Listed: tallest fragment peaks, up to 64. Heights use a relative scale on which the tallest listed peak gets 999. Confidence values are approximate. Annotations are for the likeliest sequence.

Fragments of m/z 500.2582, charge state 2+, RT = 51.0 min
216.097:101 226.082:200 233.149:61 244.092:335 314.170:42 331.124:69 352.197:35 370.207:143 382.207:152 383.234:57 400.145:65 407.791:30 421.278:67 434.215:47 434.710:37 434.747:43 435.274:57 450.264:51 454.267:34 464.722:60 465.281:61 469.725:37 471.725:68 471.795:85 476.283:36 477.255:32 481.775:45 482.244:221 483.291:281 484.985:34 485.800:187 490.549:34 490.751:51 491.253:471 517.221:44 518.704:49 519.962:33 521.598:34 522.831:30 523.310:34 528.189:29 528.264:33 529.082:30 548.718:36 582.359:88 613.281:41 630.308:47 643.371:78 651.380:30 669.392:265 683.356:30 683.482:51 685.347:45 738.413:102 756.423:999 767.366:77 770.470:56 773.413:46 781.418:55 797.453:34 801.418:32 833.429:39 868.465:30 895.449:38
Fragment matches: 216.097 a2, 226.082 b2-H2O, 233.149 y2, 244.092 b2, 331.124 b3, 352.197 y3-H2O, 370.207 y3, 400.145 b4-H2O, 434.710 b8^2+, 465.281 y4-H2O, 483.291 y4, 491.253 precursor-H2O^2+, 517.221 b5, 582.359 y5, 613.281 b6-NH3, 630.308 b6, 651.380 y6-H2O, 669.392 y6, 738.413 y7-H2O, 756.423 y7, 767.366 b7
Peptide call: NESSVLHTL
Probability correct: 99%
PTMs: none; Molecular formula: C42H70N12O16; Monoisotopic mass: 998.5033 Da; Source protein: Unconventional myosin-XVIIIa (MYO18A, Q92614); Position in protein: 417-425; Species: Homo sapiens; Stretches of unproven order: N1-E2

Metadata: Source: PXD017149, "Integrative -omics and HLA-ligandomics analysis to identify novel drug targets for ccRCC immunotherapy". In terms of species, the sample is from Homo sapiens. Experimental condition: material: tumor tissue; clinical group: clear cell renal cell carcinoma; extract: HLA class I peptides (W6/32 immunoprecipitation). Protease treatment was omitted before the peptides were measured. MS2 spectra: CID, acquired on LTQ Orbitrap.